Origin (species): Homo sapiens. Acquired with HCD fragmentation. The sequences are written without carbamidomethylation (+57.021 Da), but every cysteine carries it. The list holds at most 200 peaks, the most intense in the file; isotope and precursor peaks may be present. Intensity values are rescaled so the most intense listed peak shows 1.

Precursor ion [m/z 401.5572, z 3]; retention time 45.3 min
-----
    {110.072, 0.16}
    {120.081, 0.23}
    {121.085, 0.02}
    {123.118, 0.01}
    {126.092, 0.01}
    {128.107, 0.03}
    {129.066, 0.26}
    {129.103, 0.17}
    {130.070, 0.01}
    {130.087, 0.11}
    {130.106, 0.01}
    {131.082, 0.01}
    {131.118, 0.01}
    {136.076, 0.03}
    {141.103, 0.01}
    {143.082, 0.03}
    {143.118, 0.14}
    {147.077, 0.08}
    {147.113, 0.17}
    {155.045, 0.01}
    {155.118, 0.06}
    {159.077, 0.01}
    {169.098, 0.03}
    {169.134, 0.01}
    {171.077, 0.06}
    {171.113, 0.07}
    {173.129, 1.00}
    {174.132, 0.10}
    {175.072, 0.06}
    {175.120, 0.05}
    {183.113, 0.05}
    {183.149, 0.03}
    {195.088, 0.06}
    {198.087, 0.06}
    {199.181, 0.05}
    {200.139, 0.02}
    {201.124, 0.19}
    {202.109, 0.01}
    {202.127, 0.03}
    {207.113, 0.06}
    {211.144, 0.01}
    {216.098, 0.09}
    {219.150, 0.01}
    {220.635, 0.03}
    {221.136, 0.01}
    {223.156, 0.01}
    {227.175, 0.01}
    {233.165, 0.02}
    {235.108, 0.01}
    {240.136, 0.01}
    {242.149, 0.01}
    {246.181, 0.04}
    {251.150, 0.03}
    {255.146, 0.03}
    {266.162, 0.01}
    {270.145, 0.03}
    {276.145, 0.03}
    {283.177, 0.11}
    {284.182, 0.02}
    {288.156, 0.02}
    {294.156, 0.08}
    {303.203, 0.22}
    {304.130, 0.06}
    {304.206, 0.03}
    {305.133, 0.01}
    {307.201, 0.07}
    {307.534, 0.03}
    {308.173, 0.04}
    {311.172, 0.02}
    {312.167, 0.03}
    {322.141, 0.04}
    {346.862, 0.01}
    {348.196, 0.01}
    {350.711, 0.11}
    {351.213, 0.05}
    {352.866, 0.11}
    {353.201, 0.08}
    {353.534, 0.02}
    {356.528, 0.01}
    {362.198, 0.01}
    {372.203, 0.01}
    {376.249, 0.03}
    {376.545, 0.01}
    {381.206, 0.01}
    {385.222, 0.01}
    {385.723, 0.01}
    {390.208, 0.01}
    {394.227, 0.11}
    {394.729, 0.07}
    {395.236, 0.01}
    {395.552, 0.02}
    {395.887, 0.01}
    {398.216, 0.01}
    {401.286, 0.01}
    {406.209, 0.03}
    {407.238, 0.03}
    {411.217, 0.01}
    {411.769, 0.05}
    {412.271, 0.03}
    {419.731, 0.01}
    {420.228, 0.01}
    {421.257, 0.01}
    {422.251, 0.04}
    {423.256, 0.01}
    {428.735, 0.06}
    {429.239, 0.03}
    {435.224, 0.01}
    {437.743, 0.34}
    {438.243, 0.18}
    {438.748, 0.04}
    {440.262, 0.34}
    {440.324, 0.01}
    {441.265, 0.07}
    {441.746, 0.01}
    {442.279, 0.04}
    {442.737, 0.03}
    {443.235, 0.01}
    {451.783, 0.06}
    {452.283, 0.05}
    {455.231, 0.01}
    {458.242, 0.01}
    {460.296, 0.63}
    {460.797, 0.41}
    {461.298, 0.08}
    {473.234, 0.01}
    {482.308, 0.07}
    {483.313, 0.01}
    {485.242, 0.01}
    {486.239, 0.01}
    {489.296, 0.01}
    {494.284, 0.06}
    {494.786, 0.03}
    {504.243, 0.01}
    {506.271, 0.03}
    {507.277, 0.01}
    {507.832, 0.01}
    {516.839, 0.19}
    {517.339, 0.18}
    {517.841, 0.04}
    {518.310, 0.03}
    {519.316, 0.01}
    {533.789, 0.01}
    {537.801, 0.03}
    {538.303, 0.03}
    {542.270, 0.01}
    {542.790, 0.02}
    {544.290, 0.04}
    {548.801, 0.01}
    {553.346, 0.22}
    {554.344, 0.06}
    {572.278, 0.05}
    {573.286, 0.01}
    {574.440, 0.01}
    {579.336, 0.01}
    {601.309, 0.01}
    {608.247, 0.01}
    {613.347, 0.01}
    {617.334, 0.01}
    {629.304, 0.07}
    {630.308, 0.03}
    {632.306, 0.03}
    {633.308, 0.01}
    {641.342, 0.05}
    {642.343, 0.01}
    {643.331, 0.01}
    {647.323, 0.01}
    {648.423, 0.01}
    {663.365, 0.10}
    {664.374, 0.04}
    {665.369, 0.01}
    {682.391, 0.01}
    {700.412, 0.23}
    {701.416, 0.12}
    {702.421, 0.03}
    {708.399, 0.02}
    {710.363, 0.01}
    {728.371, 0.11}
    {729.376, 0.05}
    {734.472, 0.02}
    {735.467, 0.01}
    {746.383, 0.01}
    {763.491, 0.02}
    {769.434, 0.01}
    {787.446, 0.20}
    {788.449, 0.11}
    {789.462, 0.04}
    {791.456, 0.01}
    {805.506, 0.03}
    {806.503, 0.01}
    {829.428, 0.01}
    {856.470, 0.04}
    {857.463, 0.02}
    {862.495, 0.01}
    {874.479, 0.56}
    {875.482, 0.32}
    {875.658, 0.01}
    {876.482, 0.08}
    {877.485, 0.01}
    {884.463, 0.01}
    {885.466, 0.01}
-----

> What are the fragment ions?
110.07 [immonium H], 120.08 [immonium F], 121.09 [immonium F M+1], 129.07 [b2], 129.10 [y1-H2O], 130.07 [b2 M+1], 130.09 [y1-NH3], 130.11 [y1-H2O M+1], 131.08 [int AS-CO], 147.08 [int SS-CO], 147.11 [y1], 159.08 [int AS], 173.13 [int SL-CO], 174.13 [int SL-CO M+1], 175.07 [int SS], 183.11 [int SL-H2O], 195.09 [int HG], 198.09 [b3-H2O], 201.12 [int SL], 202.13 [int SL M+1], 207.11 [int SF-CO], 216.10 [b3], 220.64 [y4^2+], 221.14 [y4^2+ M+1], 223.16 [int LH-CO], 235.11 [int SF], 246.18 [y2], 251.15 [int LH], 270.15 [int SLS-H2O], 288.16 [int SLS], 294.16 [int HGV], 303.20 [y3], 304.13 [int SSF-H2O], 304.21 [y3 M+1], 305.13 [int SSF-H2O M+1], 308.17 [int LHG], 311.17 [b4-H2O], 322.14 [int SSF], 350.71 [y6^2+], 351.21 [y6^2+ M+1], 385.22 [y7-H2O^2+], 385.72 [y7-H2O^2+ M+1], 394.23 [y7^2+], 394.73 [y7^2+ M+1], 395.55 [parent-H2O^3+], 395.89 [parent-H2O^3+ M+1], 398.22 [int FLH], 407.24 [int LHGV], 422.25 [y4-H2O], 423.26 [y4-H2O M+1], 428.74 [y8-H2O^2+], 429.24 [y8-H2O^2+ M+1], 435.22 [int LSSF], 437.74 [y8^2+], 438.24 [y8^2+ M+1], 438.75 [y8^2+ M+2], 440.26 [y4], 441.27 [y4 M+1], 494.28 [y9^2+], 494.79 [y9^2+ M+1], 537.80 [y10^2+], 538.30 [y10^2+ M+1], 553.35 [y5], 554.34 [y5 M+1], 632.31 [b7-H2O], 633.31 [b7-H2O M+1], 700.41 [y6], 701.42 [y6 M+1], 702.42 [y6 M+2], 769.43 [y7-H2O], 787.45 [y7], 788.45 [y7 M+1], 856.47 [y8-H2O], 874.48 [y8], 875.48 [y8 M+1], 876.48 [y8 M+2], 877.49 [y8 M+3]

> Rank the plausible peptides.
GASLSSFLHGVK
Posterior probability: 99%

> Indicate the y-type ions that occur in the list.
y1, y2, y3, y4, y5, y6, y7, y8, y9 and y10.

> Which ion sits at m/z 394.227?
You are looking at y7^2+ at m/z 394.227, which corresponds to the last 7 residues (SFLHGVK), charge 2+.